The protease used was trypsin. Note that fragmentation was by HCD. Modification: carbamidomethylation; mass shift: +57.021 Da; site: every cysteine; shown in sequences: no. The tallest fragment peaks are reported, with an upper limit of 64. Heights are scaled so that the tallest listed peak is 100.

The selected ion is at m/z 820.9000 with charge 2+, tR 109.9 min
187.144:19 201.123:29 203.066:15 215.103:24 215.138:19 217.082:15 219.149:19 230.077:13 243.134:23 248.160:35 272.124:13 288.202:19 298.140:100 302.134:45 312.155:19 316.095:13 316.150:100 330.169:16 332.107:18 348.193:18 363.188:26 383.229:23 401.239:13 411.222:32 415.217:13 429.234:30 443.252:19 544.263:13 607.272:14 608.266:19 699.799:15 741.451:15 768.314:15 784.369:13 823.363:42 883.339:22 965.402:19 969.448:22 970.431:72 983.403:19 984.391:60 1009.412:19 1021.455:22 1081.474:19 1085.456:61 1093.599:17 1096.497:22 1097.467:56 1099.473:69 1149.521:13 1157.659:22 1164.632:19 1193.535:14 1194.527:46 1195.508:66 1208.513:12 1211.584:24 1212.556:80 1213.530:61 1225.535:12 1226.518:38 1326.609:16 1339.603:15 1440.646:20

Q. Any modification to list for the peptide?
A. Yes. What should be reported: deamidation on N12.

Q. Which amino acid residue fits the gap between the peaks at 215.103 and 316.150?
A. Between the peaks lies a gap of 101.047, matching threonine (T), for which the residue mass is 101.048.

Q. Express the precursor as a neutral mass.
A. 1639.785 Da, calculated as (m/z − 1.00728) × 2.

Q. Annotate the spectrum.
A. 187.14 TI-CO internal; 215.10 b2; 215.14 TI internal; 217.08 DT internal; 243.13 LE internal; 248.16 y2; 298.14 b3-H2O; 316.15 b3; 363.19 y3; 401.24 a4; 411.22 b4-H2O; 429.23 b4; 443.25 DTIL internal; 608.27 y5; 823.36 y7; 970.43 y8; 1099.47 y9; 1212.56 y10

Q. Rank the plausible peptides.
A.
1. VDTILEFSQNMN[+0.9840]TK (high, 90%)
2. VDTILEFSQN[+0.9840]MNTK (very low, 5%)
The peaks do not settle the modification site.

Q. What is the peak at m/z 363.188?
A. The annotation at m/z 363.188 is y3, which stands for the last 3 residues (NTK), charge 1+.